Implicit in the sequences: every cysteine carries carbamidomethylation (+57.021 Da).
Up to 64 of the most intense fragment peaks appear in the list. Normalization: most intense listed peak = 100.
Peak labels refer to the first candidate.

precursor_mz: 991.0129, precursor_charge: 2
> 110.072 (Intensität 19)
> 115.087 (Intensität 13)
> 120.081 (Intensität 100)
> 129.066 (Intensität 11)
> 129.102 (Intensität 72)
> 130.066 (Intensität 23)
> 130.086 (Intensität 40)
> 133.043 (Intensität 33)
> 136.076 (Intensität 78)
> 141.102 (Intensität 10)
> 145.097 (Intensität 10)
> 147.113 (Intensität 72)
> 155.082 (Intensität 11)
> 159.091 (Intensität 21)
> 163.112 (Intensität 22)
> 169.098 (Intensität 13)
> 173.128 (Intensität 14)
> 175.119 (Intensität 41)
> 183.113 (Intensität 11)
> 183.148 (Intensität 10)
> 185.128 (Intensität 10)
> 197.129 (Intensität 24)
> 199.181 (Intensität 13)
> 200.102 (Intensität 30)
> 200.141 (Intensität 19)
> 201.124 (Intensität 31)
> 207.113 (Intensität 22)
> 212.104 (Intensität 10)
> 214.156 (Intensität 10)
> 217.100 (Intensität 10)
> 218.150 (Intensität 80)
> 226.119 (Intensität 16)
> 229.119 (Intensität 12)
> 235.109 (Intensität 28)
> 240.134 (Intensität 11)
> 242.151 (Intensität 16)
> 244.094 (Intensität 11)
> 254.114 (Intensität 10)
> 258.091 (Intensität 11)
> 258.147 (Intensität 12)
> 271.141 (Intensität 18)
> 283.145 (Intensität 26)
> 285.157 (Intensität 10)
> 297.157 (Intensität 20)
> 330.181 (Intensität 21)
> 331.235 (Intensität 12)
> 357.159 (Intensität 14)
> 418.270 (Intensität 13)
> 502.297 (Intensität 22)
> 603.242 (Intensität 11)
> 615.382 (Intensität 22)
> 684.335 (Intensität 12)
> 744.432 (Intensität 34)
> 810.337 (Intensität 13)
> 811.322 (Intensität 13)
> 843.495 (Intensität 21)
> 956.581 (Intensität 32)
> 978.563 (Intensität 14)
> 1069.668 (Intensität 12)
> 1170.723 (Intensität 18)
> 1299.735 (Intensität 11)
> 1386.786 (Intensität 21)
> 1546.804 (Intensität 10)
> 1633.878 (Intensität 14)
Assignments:
m/z 147.113: y1 +K
m/z 218.150: y2 +A
m/z 331.235: y3 +I
m/z 502.297: y5 +GN
m/z 615.382: y6 +L
m/z 744.432: y7 +E
m/z 843.495: y8 +V
m/z 956.581: y9 +L
m/z 1069.668: y10 +L
m/z 1170.723: y11 +T
m/z 1299.735: y12 +E
m/z 1386.786: y13 +S
m/z 1546.804: y14 +C
m/z 1633.878: y15 +S
m/z 235.109: b2 +FS
m/z 811.322: b7
m/z 129.102: y1-18
m/z 130.086: y1-17
m/z 200.141: y2-18
m/z 201.124: y2-17
m/z 217.100: b2-18
m/z 330.181: b3-18
m/z 207.113: a2
m/z 185.128: internal IA
m/z 229.119: internal VE
m/z 285.157: internal LGN
m/z 120.081: immonium F
m/z 133.043: immonium C(cam)
Peptide call: FSLSCSETLLVELGNIAK (confidence 90%)
Mods: only the fixed ones; Elemental formula: C87H145N21O29S; Calculated monoisotopic mass: 1980.0238 Da; Bond coverage: 15 of 17; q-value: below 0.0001; Taxon: Oryctolagus cuniculus; Precursor neutral mass: 1980.011 Da; Residues whose order the peaks leave open: F1-S2, G14-N15

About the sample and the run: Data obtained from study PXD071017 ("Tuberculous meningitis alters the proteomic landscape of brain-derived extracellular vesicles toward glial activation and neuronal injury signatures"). The sample was obtained from Oryctolagus cuniculus. Conditions of this sample: material: brain-derived extracellular vesicles. The peptides result from digestion with trypsin. Instrument | Orbitrap Exploris 240.